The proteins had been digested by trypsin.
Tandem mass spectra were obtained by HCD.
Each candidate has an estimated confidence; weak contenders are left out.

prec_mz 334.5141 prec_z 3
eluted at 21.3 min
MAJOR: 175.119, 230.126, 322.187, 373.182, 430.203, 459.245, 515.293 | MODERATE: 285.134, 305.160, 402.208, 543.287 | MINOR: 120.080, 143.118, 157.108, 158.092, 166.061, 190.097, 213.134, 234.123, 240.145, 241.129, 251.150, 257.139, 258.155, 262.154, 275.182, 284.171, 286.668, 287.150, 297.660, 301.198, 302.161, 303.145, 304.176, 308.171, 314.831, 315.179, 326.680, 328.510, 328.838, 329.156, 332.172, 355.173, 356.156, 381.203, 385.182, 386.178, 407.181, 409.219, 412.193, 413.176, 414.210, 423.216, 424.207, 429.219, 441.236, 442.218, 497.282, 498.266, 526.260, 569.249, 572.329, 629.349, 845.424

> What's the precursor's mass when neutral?
With 1.00728 as the proton mass, (m/z − 1.00728) × 3 = 1000.520 Da.

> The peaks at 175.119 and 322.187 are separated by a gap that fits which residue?
The separation is 147.068, consistent with phenylalanine (F) at residue mass 147.068.

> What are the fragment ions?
{"175.119": "y1", "322.187": "y2", "459.245": "y3", "230.126": "y3^2", "572.329": "y4", "286.668": "y4^2", "629.349": "y5", "315.179": "y5^2", "845.424": "y7", "423.216": "y7^2", "258.155": "b2", "373.182": "b3", "430.203": "b4", "543.287": "b5", "414.210": "b7^2", "157.108": "y1-H2O", "158.092": "y1-NH3", "304.176": "y2-H2O", "305.160": "y2-NH3", "441.236": "y3-H2O", "442.218": "y3-NH3", "240.145": "b2-H2O", "241.129": "b2-NH3", "355.173": "b3-H2O", "356.156": "b3-NH3", "412.193": "b4-H2O", "413.176": "b4-NH3", "526.260": "b5-NH3", "402.208": "a4", "515.293": "a5", "328.510": "precursor-H2O^3", "328.838": "precursor-NH3^3", "251.150": "int(LH)", "257.139": "int(HF-CO)", "285.134": "int(HF)", "308.171": "int(GLH)", "120.080": "immonium F"}

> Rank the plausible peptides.
- RTDGLHFR, probability 0.99

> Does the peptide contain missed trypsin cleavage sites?
Yes, 1: after R1.

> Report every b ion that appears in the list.
b2, b3, b4, b5 and b7.

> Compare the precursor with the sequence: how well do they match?
From the calculated m/z, 334.5140, an error of +0.2 ppm follows.